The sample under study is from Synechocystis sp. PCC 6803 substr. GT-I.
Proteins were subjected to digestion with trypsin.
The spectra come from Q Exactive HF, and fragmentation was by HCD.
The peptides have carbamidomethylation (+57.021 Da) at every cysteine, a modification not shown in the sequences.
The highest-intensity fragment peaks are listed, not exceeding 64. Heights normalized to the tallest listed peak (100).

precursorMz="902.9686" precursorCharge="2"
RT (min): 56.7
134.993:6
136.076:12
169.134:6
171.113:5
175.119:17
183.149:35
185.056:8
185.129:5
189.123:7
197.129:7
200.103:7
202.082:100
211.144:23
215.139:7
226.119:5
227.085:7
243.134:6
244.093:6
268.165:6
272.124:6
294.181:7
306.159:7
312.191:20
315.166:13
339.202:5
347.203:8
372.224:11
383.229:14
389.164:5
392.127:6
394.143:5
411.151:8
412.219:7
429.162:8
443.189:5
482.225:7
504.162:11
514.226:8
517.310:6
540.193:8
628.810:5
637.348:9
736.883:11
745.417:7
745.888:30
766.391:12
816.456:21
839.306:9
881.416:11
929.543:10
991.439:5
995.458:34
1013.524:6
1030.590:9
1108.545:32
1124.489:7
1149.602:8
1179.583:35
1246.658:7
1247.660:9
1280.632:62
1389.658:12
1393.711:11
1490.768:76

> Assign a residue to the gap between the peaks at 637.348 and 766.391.
The peaks are 129.043 apart, matching glutamate (E) with residue mass 129.043.

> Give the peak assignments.
175.119 = y1 +R, 306.159 = y2 +M, 637.348 = y5 +AFI, 766.391 = y6 +E, 881.416 = y7 +D, 995.458 = y8 +N, 1108.545 = y9 +L, 1179.583 = y10 +A, 1280.632 = y11 +T, 1393.711 = y12 +I, 1490.768 = y13 +P, 745.888 = y13++, 202.082 = b2 +SN, 315.166 = b3 +I, 412.219 = b4 +P, 736.883 = y13-H2O++, 185.056 = b2-NH3, 183.149 = internal-IP-CO, 185.129 = internal-AL, 197.129 = internal-IT-H2O, 211.144 = internal-IP, 215.139 = internal-IT, 294.181 = internal-PIT-H2O, 312.191 = internal-PIT, 383.229 = internal-PITA

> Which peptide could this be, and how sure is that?
SNIPITALNDEAFIMR
Probability: 0.99

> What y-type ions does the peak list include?
y1, y2, y5, y6, y7, y8, y9, y10, y11, y12 and y13.

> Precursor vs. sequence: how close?
The theoretical value, m/z 902.9667, yields a relative error of +2.1 ppm.

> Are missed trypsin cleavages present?
None were missed.